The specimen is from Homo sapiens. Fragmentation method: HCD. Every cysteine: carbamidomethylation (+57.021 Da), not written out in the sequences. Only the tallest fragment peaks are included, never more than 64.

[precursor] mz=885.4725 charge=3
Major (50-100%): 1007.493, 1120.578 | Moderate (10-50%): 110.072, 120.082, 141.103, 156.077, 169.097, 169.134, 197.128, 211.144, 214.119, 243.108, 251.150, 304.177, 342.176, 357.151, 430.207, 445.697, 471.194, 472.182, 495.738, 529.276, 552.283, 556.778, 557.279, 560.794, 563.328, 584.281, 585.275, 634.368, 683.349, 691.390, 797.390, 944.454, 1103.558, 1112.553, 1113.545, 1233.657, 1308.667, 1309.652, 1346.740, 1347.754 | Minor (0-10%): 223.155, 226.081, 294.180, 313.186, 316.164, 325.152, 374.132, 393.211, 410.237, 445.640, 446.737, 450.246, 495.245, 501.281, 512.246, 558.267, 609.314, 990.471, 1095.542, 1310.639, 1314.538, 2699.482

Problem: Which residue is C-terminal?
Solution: H (histidine).

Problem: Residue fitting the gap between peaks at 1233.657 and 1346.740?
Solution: The observed gap, 113.083, agrees with the residue mass of leucine or isoleucine (L/I), 113.084.

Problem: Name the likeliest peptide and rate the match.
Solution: HIAQLAGNSDLILPVPAFNVINGGSH - 0.99

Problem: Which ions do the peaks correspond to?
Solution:
110.07: immonium H
120.08: immonium F
141.10: PA-CO internal
156.08: y1
169.10: PA internal
169.13: PV-CO internal
197.13: PV internal
211.14: LP internal
214.12: NV internal
223.16: a2
243.11: y2
251.15: b2
294.18: PVP internal
304.18: b3-H2O
313.19: IAQ internal
316.16: PAF internal
342.18: y7++
357.15: y4
374.13: GNSD internal
430.21: PAFN internal
446.74: b9++
450.25: b4
471.19: y5
495.25: b10-H2O++
495.74: b10-NH3++
529.28: PAFNV internal
552.28: b11-NH3++
556.78: y11++
557.28: y11++ 13C
560.79: b11++
563.33: b5
584.28: y6
634.37: b6
683.35: y7
691.39: b7
797.39: y8
944.45: y9
990.47: b10-NH3
1007.49: b10
1103.56: b11-NH3
1112.55: y11
1120.58: b11
1233.66: b12
1308.67: y13
1346.74: b13
1347.75: b13 13C

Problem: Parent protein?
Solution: Gamma-enolase (ENO2, P09104), residues 133 to 158.

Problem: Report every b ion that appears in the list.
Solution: b2, b4, b5, b6, b7, b9, b10, b11, b12 and b13.